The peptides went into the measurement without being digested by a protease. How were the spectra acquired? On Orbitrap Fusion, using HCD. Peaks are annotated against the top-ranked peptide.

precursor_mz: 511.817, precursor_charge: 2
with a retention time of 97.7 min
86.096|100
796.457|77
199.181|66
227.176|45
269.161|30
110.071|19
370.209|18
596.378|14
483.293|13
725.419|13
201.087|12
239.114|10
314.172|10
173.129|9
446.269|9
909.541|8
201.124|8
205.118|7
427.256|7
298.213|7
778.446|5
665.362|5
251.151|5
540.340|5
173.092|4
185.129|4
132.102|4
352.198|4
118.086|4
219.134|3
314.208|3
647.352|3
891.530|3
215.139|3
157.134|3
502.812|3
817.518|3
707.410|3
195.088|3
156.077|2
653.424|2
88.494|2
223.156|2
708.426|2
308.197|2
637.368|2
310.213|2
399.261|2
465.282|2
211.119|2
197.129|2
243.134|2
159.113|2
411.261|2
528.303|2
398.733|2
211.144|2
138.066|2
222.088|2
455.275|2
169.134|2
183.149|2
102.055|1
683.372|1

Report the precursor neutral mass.
1021.619 Da, which is the difference m/z − 1.00728 multiplied by 2.

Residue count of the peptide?
Residues: 9.

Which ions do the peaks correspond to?
132.10 -> y1 | 269.16 -> y2 | 370.21 -> y3 | 483.29 -> y4 | 596.38 -> y5 | 725.42 -> y6 | 796.46 -> y7 | 398.73 -> y7^2+ | 909.54 -> y8 | 455.28 -> y8^2+ | 227.18 -> b2 | 298.21 -> b3 | 427.26 -> b4 | 540.34 -> b5 | 653.42 -> b6 | 891.53 -> b8 | 446.27 -> b8^2+ | 251.15 -> y2-H2O | 352.20 -> y3-H2O | 465.28 -> y4-H2O | 707.41 -> y6-H2O | 778.45 -> y7-H2O | 199.18 -> a2 | 399.26 -> a4 | 502.81 -> prec-H2O^2+ | 157.13 -> LA-CO internal | 173.09 -> AE-CO internal | 185.13 -> LA internal | 197.13 -> LT-H2O internal | 201.09 -> AE internal | 211.12 -> TH-CO internal | 215.14 -> LT internal | 239.11 -> TH internal | 243.13 -> EL internal | 314.17 -> LAE internal | 86.10 -> imm L/I | 102.06 -> imm E | 110.07 -> imm H

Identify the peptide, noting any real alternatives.
1. LLAELLTHL, 0.99

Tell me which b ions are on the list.
b2, b3, b4, b5, b6 and b8.